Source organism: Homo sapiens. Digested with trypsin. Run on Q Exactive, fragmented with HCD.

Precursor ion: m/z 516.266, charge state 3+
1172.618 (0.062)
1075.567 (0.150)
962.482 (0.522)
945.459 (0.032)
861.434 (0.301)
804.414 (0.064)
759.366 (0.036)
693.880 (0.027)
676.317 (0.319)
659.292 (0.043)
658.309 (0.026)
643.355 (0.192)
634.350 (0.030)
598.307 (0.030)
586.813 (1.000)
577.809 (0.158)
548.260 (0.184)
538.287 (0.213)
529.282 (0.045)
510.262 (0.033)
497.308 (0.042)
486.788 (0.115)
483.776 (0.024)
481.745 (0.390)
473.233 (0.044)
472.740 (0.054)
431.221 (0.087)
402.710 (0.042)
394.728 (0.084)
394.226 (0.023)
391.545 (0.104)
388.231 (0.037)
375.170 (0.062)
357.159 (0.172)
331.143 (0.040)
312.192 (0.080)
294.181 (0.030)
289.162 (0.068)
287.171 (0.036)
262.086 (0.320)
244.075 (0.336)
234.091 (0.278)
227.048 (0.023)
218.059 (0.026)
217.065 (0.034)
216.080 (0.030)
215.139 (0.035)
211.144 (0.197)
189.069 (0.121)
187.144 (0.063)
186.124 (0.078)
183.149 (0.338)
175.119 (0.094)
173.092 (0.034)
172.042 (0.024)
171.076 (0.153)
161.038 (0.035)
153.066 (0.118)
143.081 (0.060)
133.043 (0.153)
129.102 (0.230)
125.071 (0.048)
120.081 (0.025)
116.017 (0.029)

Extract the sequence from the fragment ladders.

The precursor is at m/z 516.266, its charge is 3+, and its neutral mass is 1545.776 Da.

y ions: C-terminus first, starting mass water plus a proton (19.018):
y1 175.119: +156.101 = R
y2 289.162: +114.043 = N
y3 388.231: +99.069 = V
y4 548.260: +160.029 = C(+57.02)
y5 676.317: +128.057 = Q
y6 804.414: +128.097 = K
y7 861.434: +57.020 = G
y8 962.482: +101.048 = T
y9 1075.567: +113.085 = L/I
y10 1172.618: +97.051 = P
Whole peptide (MH+) minus the last y ion: 374.17 = a gap that this step does not resolve

The b ions, taken from the N-terminus, build up from a proton (1.007):
b2 262.086: +261.079 = possibly C(+57.02) + T, or M(+15.99) + N
b3 375.170: +113.084 = L/I

Sequence with mass gaps: {261.079}LPLTGKQC[Carbamidomethyl]VNR. I and L are not distinguished.

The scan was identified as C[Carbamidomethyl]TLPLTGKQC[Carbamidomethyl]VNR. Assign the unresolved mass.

C[Carbamidomethyl]T weighs 261.078, for the gap of 261.079.
Its calculated mass is 1545.776 Da, and the precursor gives 1545.776.

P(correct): 99%
Annotation: a1 = 133.043; y1 = 175.119; internal-LP-CO = 183.149; internal-GK = 186.124; internal-TL-CO = 187.144; internal-LP = 211.144; internal-TL = 215.139; a2 = 234.091; b2-H2O = 244.075; b2 = 262.086; internal-TGK = 287.171; y2 = 289.162; internal-TLP-H2O = 294.181; internal-TLP = 312.192; b3-H2O = 357.159; b3 = 375.170; y3 = 388.231; y10³⁺ = 391.545; y6²⁺ = 402.710; y7²⁺ = 431.221; y8-H2O²⁺ = 472.740; y8-NH3²⁺ = 473.233; y8²⁺ = 481.745; internal-PLTGK = 497.308; prec-H2O³⁺ = 510.262; y9-H2O²⁺ = 529.282; y9²⁺ = 538.287; y4 = 548.260; y10-H2O²⁺ = 577.809; y10²⁺ = 586.813; y11-H2O²⁺ = 634.350; y11²⁺ = 643.355; y5-NH3 = 659.292; y5 = 676.317; y12²⁺ = 693.880; y6 = 804.414; y7 = 861.434; y8-NH3 = 945.459; y8 = 962.482; y9 = 1075.567; y10 = 1172.618